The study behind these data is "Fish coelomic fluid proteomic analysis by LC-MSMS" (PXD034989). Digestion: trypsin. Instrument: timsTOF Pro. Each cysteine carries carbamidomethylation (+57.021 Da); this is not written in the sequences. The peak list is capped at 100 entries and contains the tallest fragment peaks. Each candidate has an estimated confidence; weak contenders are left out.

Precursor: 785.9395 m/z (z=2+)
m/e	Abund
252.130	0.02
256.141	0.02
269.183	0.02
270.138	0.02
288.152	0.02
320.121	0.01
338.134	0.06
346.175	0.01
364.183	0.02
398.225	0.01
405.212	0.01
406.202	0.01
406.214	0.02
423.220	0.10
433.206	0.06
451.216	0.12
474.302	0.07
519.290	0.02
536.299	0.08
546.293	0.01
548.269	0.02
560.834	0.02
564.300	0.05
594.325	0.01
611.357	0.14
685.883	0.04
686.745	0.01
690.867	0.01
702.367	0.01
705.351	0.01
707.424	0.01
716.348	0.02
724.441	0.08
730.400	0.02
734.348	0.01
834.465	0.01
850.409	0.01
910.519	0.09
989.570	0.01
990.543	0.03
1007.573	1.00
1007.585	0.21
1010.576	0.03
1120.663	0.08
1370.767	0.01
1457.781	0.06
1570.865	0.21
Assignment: ISSYLPWIHSVIR (confidence 0.99)
Modifications: none | Elemental formula: C75H115N19O18 | Error: -1.5 ppm | From protein: Haptoglobin (A0A8C9XUZ7) | Neutral mass: 1569.864 Da | Residues whose order the peaks leave open: S10-R13
Peak assignments: 474.302 [y4], 611.357 [y5], 724.441 [y6], 910.519 [y7], 1007.573 [y8], 1120.663 [y9], 560.834 [y9²⁺], 1370.767 [y11], 685.883 [y11²⁺], 1457.781 [y12], 288.152 [b3], 451.216 [b4], 564.300 [b5], 594.325 [y5-NH3], 707.424 [y6-NH3], 989.570 [y8-H2O], 990.543 [y8-NH3], 270.138 [b3-H2O], 433.206 [b4-H2O], 546.293 [b5-H2O], 423.220 [a4], 1570.865 [precursor], 320.121 [int SSY-H2O], 338.134 [int SSY], 346.175 [int SYL-H2O], 364.183 [int SYL]